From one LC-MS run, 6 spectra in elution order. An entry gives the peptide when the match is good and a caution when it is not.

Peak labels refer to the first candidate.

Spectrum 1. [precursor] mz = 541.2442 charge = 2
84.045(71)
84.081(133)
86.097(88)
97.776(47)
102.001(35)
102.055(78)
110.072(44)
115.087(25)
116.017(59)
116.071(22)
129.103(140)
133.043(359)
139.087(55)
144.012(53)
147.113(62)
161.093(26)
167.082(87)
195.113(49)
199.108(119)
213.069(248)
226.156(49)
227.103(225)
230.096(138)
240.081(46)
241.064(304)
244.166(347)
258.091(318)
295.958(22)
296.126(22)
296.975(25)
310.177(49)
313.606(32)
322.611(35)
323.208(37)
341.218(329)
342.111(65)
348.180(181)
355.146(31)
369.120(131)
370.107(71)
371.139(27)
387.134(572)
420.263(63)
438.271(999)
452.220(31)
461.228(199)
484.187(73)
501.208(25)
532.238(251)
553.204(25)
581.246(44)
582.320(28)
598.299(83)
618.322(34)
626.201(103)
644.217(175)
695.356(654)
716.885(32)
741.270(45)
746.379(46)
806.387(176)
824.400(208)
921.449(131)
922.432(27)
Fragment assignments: {"84.081": "K-NH3 immonium", "129.103": "y1-H2O", "133.043": "a1", "147.113": "y1", "230.096": "a2", "240.081": "b2-H2O", "258.091": "b2", "452.220": "y9-H2O++", "461.228": "y9++", "532.238": "prec-H2O++", "806.387": "y8-H2O", "824.400": "y8", "921.449": "y9"}
Interpretation: C[+57.0215]PVDTSSTSK [40%]; other [60%]

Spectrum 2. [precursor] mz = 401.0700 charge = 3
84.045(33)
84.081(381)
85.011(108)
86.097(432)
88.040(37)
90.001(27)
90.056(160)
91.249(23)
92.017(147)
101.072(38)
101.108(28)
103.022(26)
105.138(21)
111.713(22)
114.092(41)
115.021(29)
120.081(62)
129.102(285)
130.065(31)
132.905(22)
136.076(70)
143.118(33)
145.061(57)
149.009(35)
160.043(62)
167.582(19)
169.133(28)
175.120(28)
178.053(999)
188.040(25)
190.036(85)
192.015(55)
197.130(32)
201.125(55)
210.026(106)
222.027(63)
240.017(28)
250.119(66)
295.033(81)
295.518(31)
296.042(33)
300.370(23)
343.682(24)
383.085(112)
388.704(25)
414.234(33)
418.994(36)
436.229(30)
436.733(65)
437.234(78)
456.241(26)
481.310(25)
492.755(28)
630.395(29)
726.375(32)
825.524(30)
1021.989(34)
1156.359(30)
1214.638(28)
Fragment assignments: none made
Interpretation: no reliable match

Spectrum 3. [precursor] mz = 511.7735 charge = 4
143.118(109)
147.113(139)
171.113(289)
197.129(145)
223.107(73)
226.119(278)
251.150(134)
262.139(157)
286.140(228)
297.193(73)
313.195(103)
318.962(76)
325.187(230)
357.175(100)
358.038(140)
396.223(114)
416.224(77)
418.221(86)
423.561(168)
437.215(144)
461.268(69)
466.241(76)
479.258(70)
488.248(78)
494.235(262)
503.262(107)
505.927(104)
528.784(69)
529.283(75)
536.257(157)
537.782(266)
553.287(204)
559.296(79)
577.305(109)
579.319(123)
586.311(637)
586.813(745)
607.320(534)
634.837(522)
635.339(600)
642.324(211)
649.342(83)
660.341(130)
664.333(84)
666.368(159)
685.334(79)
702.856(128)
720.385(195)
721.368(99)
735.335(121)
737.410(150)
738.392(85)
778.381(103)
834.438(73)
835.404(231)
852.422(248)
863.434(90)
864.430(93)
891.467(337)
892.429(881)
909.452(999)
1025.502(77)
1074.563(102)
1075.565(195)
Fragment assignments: {"143.118": "a2", "147.113": "y1", "171.113": "b2", "286.140": "b3", "325.187": "b6++"}
Interpretation: IGDIIHQVRVGGGGGGGEHTK [60%]; other [40%]

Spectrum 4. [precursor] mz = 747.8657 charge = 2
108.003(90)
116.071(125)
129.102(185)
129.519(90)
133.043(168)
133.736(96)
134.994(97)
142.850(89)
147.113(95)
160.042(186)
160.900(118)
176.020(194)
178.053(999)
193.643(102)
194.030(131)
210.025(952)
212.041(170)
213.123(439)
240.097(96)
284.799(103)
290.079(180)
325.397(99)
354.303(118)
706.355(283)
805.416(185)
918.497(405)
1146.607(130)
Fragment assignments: {"129.102": "y1-H2O", "133.043": "C(cam) immonium", "147.113": "y1", "706.355": "y6", "805.416": "y7", "918.497": "y8", "1146.607": "y10"}
Interpretation: STC[+57.0215]EVLVTMQAQK [90%]
Cleavages seen: 5 of 12
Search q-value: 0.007
Residues whose order the peaks leave open: S1-C3, E4-V5, T8-Q12

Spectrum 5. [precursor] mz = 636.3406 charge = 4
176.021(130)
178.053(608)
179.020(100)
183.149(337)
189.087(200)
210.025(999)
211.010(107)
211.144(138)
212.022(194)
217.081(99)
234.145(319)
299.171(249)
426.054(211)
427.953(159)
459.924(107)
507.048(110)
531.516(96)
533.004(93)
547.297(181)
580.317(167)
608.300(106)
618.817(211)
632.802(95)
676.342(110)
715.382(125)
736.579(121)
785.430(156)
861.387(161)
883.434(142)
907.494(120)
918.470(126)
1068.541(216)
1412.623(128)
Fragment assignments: none made
Interpretation: no confident match

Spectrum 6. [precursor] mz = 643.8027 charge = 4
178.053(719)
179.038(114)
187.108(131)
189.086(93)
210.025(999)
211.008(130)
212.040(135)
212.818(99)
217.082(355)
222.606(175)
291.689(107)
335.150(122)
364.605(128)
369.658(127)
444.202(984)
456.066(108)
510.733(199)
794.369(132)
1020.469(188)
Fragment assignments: none made
Interpretation: no peptide assigned

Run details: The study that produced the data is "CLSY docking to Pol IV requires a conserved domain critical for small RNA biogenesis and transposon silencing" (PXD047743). Source organism: Arabidopsis thaliana. Immunoprecipitation and mass spectrometry of Pol IV complexes from Arabidopsis flowers. NRPD1-3xFLAG variants (wild type, CYC to AAA, YPMF to AAAA) were expressed in nrpd1-3 mutants to test association with CLSY proteins. Non-transgenic wild type controls were used for CLSY IPs. Recorded for this sample: material: flowers, immunoprecipitated. Enzyme: trypsin. Spectra from Q Exactive.